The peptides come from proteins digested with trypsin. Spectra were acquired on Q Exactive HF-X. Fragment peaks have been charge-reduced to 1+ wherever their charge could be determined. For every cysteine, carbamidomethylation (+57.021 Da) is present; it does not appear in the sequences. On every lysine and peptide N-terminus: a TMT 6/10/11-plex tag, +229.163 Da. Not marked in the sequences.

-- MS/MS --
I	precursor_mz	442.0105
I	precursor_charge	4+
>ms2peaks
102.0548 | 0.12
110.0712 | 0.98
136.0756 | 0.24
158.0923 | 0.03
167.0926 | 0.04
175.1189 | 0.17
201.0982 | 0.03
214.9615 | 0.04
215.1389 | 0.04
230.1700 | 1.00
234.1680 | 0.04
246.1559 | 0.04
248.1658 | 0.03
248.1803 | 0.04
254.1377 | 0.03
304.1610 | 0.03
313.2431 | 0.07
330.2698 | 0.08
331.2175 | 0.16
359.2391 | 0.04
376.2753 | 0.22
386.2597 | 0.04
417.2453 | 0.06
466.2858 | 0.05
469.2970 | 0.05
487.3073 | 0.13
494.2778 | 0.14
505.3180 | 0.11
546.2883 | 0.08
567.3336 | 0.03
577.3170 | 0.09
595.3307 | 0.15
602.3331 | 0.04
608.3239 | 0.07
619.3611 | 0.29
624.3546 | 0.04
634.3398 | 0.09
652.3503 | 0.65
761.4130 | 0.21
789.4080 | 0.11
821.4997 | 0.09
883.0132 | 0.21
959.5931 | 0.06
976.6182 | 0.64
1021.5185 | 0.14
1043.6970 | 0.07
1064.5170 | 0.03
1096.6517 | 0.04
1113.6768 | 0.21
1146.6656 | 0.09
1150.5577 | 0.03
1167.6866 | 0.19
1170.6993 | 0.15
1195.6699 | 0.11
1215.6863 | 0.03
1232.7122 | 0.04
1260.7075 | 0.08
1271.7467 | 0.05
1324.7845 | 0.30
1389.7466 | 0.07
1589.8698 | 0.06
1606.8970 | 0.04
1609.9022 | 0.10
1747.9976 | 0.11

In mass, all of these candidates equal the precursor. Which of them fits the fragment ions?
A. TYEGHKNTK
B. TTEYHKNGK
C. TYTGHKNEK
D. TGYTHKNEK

Answer: C
Matches (b and y ions) = 5 for A, 3 for B, 15 for C and 11 for D.

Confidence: almost certain
Identified fragments:
immonium E	102.0548
immonium H	110.0712
immonium Y	136.0756
tag ion	230.1700
b1	331.2175
y1	376.2753
a2	466.2858
y2-H2O	487.3073
b2	494.2778
y2	505.3180
a3	567.3336
b3-H2O	577.3170
b3	595.3307
y3-NH3	602.3331
y3	619.3611
a4	624.3546
b4-H2O	634.3398
b4	652.3503
a5	761.4130
b5	789.4080
parent++	883.0132
y4-NH3	959.5931
y4	976.6182
y5-NH3	1096.6517
y5	1113.6768
b6	1146.6656
y6	1170.6993
a7	1232.7122
b7	1260.7075
y7	1271.7467
b8	1389.7466